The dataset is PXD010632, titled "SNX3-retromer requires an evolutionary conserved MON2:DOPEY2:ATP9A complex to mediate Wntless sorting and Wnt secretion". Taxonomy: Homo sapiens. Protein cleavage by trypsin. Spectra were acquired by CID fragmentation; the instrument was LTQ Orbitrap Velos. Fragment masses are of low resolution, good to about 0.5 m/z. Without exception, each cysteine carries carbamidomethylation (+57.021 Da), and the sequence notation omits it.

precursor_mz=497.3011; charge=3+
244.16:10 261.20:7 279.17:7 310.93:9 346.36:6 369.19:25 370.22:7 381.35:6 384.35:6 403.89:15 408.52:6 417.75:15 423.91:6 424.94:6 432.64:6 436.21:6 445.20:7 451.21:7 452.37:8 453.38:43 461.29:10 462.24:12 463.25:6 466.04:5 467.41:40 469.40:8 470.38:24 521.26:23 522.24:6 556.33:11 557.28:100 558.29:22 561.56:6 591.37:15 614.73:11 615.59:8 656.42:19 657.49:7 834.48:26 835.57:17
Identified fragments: 557.28 (y5), 467.41 (b8++), 834.48 (b7), 369.19 (y3), 470.38 (y4), 558.29 (y5 M+1), 656.42 (y6), 835.57 (b7 M+1), 417.75 (b7++), 591.37 (b5), 461.29 (b4-NH3), 370.22 (y3 M+1), 279.17 (y5++), 657.49 (y6 M+1)
Likeliest peptide: VK[Label:13C(6)15N(2)]ELLGWVSTLAR[Label:13C(6)15N(4)]
Probability: 90%
Next best: none close
Modified residues: a heavy SILAC label on K2 and a heavy SILAC label on R13
Chemical formula: C56[13C]12H114N12[15N]6O18
Matched intensity: 57%
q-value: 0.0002
Species: Homo sapiens